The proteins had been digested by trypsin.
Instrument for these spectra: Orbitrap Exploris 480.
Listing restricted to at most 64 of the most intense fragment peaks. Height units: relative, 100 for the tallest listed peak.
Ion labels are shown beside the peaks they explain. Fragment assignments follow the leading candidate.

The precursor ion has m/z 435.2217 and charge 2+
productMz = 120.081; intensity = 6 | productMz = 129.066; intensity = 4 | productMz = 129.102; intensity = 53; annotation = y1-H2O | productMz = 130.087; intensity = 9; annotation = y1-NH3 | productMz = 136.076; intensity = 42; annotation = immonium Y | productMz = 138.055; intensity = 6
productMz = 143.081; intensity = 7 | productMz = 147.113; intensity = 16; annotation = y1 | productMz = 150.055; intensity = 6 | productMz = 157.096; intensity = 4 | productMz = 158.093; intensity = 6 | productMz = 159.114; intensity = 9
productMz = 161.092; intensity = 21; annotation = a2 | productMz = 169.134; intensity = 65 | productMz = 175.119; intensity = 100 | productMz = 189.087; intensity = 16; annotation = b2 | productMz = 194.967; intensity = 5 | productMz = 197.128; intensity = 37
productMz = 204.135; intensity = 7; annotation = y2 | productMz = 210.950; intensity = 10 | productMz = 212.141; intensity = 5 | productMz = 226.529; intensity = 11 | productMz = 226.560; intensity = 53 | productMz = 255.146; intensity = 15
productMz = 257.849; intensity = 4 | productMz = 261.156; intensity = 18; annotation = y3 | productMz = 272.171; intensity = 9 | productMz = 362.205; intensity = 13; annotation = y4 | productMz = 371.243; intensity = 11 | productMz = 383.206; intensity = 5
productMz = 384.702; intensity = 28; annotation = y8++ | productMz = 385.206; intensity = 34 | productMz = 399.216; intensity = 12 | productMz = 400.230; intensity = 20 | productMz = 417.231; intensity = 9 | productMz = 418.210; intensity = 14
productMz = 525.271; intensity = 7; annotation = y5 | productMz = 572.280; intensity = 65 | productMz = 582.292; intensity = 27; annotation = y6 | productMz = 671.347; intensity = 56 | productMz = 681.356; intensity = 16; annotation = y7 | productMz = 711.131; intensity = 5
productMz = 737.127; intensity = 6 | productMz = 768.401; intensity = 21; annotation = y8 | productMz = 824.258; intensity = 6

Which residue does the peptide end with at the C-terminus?
K, that is, lysine.

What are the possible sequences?
TSVGYTGGK
How sure: secure, 99%

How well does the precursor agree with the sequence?
The calculated m/z equals 435.2218; accordingly, the error equals -0.2 ppm.

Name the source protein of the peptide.
peptide-methionine (S)-S-oxide reductase (FOMPIDRAFT_1023978, S8FNS7, Fomitopsis schrenkii), residues 38 to 46.

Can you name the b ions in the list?
b2.